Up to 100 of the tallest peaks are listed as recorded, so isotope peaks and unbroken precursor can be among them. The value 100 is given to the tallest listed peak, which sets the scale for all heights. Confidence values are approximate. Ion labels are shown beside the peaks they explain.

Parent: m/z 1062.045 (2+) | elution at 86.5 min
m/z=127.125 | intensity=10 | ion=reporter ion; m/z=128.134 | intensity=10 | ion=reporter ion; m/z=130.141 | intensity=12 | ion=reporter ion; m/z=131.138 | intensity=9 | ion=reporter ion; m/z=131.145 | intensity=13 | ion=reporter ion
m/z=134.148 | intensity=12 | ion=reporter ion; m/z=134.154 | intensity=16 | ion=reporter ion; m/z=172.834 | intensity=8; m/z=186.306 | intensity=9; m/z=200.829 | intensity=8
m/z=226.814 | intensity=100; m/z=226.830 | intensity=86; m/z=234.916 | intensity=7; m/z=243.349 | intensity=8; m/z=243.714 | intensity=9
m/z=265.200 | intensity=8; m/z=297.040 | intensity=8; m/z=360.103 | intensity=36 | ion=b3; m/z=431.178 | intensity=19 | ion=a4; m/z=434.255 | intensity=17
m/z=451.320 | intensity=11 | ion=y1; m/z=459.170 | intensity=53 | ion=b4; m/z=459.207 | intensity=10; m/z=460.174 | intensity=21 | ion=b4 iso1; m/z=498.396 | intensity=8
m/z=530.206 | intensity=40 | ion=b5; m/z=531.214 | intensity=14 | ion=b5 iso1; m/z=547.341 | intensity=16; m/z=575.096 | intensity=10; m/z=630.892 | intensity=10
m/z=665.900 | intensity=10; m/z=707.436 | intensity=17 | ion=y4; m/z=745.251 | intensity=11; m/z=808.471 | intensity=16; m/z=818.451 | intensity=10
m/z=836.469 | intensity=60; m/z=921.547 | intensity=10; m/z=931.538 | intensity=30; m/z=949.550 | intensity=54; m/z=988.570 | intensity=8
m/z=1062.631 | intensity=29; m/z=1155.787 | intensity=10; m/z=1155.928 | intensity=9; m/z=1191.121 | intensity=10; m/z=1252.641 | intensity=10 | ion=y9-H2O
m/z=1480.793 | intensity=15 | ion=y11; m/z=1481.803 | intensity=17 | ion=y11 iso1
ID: (+42.01)-SDDVALPLEFTDAAANK(+304.21)
ID confidence: 0.90
Modified residues: acetylation on the N-terminus and a TMTpro tag on K17 | Theoretical neutral mass: 2122.0755 Da | Bond coverage: 6 of 16 | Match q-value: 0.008 | Observed mass: 2122.075 Da

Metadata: Proteins were cut into peptides with trypsin. Instrument = Orbitrap Fusion Lumos.